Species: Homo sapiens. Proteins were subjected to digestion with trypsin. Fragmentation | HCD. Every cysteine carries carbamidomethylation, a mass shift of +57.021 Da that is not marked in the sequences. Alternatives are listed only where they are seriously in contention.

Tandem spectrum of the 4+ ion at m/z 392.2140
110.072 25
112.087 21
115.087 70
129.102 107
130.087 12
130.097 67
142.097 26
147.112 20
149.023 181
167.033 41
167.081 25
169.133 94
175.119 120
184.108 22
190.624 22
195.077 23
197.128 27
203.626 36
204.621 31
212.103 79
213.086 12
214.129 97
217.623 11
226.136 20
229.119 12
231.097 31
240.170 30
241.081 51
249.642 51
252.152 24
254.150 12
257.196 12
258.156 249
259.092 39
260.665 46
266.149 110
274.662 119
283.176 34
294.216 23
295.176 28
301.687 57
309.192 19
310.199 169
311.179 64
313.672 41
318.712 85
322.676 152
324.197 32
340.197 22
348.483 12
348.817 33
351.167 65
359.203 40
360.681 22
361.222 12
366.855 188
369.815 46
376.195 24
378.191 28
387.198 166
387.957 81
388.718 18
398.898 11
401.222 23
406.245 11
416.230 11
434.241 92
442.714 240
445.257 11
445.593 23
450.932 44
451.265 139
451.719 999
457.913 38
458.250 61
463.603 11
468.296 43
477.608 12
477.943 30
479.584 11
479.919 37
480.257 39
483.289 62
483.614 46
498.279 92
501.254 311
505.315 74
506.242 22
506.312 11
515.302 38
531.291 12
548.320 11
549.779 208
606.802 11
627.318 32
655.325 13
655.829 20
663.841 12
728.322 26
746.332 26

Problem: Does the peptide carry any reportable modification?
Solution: No, nothing to report.

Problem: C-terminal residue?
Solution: Arginine, symbol R.

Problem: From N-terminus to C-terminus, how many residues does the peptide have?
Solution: Residues: 13.

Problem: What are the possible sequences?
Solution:
- KKPNPVEEEPSRR | 0.99

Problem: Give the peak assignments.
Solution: 112.087: imm(R-17); 129.102: b(2)^2+; 169.133: internal PV-28; 175.119: y(1); 184.108: internal PN-28; 197.128: internal PV; 212.103: internal PN; 226.136: b(4)-17^2+; 229.119: internal VE; 231.097: internal EE-28; 240.170: b(2)-17; 241.081: internal EE-18; 249.642: y(4)-17^2+; 257.196: b(2); 258.156: y(4)^2+; 259.092: internal EE; 274.662: b(5)-17^2+; 283.176: b(5)^2+; 313.672: y(5)-18^2+; 322.676: y(5)^2+; 324.197: b(6)-17^2+; 340.197: internal KPN; 366.855: y(9)^3+; 378.191: y(6)-18^2+; 387.198: y(6)^2+; 387.957: prec-17^4+; 388.718: b(7)-17^2+; 401.222: y(3)-17; 442.714: y(7)-18^2+; 451.265: b(4)-17; 451.719: y(7)^2+; 468.296: b(4); 479.919: y(12)^3+; 480.257: y(12)^3+ iso1; 498.279: y(4)-17; 501.254: y(8)^2+; 515.302: y(4); 548.320: b(5)-17; 549.779: y(9)^2+; 606.802: y(10)^2+; 627.318: y(5)-17; 655.325: y(11)^2+; 655.829: y(11)^2+ iso1

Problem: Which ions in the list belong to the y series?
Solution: y1, y4, y5, y6, y7, y8, y9, y10, y11 and y12.

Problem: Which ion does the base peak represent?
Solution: m/z 451.719 represents y(7)^2+, namely the last 7 residues (EEEPSRR), charge 2+.

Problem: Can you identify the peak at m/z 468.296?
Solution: That's b(4) at m/z 468.296, in other words the first 4 residues (KKPN), charge 1+.

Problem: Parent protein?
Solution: Proliferation marker protein Ki-67 (MKI67, P46013), residues 2652 to 2664.